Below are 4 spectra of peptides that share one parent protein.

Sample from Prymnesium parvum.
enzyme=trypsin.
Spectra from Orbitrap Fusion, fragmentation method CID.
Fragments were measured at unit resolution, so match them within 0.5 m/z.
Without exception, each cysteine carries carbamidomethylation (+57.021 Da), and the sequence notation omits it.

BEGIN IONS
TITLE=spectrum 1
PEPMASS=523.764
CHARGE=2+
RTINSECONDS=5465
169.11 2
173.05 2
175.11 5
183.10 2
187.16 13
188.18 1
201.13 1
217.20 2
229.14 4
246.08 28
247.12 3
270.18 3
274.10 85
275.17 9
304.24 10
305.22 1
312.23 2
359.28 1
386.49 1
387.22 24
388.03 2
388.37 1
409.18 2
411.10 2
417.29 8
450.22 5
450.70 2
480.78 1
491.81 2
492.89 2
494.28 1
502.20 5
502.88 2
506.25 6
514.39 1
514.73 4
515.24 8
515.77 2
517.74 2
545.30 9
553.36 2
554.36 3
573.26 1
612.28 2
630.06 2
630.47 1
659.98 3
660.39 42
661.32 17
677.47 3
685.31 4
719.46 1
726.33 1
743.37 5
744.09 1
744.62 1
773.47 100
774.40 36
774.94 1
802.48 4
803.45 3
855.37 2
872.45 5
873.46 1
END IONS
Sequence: SWLDQLER, probability 99%
Fragment annotation: y1 = 175.11, a2 = 246.08, b2 = 274.10, y2 = 304.24, b3 = 387.22, b3 isotope = 388.03, y3 = 417.29, b4 = 502.20, p-H2O^2+ = 514.73, y4 = 545.30, b5-H2O = 612.28, y5 = 660.39, y5 isotope = 661.32, b6 = 743.37, y6 = 773.47, y6 isotope = 774.40, b7 = 872.45, b7 isotope = 873.46

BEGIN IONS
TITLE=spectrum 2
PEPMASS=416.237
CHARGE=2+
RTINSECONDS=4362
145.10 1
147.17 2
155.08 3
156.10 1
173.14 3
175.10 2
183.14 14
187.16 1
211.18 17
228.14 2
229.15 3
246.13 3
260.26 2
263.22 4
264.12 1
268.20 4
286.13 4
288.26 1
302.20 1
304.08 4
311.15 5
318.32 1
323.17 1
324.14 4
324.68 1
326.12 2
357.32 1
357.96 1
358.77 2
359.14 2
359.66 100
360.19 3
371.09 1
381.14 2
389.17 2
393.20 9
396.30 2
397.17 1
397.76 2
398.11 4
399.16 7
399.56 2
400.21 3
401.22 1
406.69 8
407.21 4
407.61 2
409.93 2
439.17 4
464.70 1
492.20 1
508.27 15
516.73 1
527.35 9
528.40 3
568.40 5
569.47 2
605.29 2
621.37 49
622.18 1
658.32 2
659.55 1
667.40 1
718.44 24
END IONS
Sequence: LPLDFAR, probability 99%
Fragment annotation: a2 = 183.14, b2 = 211.18, y2-NH3 = 229.15, y2 = 246.13, y5^2+ = 311.15, b3 = 324.14, y6^2+ = 359.66, y3 = 393.20, p-H2O^2+ = 407.21, b4 = 439.17, y4 = 508.27, b5-H2O = 568.40, b5-H2O isotope = 569.47, y5 = 621.37, y5 isotope = 622.18, y6 = 718.44

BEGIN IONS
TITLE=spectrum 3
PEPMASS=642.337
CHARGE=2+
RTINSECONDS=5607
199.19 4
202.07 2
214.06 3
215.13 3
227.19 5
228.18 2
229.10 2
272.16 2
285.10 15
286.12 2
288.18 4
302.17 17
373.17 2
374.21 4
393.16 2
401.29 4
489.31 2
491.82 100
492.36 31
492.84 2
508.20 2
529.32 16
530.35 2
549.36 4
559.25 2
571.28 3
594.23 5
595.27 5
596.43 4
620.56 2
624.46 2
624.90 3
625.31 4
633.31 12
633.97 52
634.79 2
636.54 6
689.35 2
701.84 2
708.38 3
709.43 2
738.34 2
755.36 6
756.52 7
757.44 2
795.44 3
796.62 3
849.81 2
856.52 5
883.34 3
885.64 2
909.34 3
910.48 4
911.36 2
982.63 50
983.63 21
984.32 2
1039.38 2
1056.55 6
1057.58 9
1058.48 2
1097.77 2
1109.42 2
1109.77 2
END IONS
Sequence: WDPENIQILR, probability 99%
Fragment annotation: b2-NH3 = 285.10, y2 = 288.18, b2 = 302.17, y3 = 401.29, y8^2+ = 491.82, y4 = 529.32, y4 isotope = 530.35, y9^2+ = 549.36, p-H2O^2+ = 633.31, b6 = 755.36, y6 = 756.52, y6 isotope = 757.44, b7 = 883.34, y8 = 982.63, y8 isotope = 983.63, y9 = 1097.77

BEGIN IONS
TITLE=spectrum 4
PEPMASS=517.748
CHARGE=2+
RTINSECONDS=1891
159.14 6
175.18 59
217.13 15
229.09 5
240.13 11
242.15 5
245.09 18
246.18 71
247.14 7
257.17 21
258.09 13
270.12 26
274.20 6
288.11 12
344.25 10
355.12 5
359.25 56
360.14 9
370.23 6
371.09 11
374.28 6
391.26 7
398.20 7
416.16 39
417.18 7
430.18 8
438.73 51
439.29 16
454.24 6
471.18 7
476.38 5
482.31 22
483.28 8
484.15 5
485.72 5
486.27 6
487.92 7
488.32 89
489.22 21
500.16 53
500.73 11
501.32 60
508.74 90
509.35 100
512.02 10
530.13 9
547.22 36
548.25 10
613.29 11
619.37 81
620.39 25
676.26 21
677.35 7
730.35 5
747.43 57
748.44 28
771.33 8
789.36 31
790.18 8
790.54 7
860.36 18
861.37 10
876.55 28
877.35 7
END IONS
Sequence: ASEQMEIAR, probability 99%
Fragment annotation: b2 = 159.14, y1 = 175.18, y2-NH3 = 229.09, y2 = 246.18, b3-H2O = 270.12, b3 = 288.11, y3 = 359.25, y3 isotope = 360.14, y6^2+ = 374.28, b4-H2O = 398.20, b4 = 416.16, b4 isotope = 417.18, y7^2+ = 438.73, y4-NH3 = 471.18, y8^2+ = 482.31, y4 = 488.32, y4 isotope = 489.22, p-H2O^2+ = 508.74, b5-NH3 = 530.13, b5 = 547.22, b5 isotope = 548.25, y5 = 619.37, y5 isotope = 620.39, b6 = 676.26, b6 isotope = 677.35, y6-NH3 = 730.35, y6 = 747.43, y6 isotope = 748.44, b7-H2O = 771.33, b7 = 789.36, b7 isotope = 790.18, b8 = 860.36, b8 isotope = 861.37, y7 = 876.55, y7 isotope = 877.35

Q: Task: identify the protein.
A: Uncharacterized protein (AB1Y20_019889, A0AB34JS46).

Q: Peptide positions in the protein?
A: WDPENIQILR (114-123), LPLDFAR (316-322), SWLDQLER (369-376), ASEQMEIAR (446-454).

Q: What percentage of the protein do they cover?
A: They account for 34 of the protein's 856 residues (4%).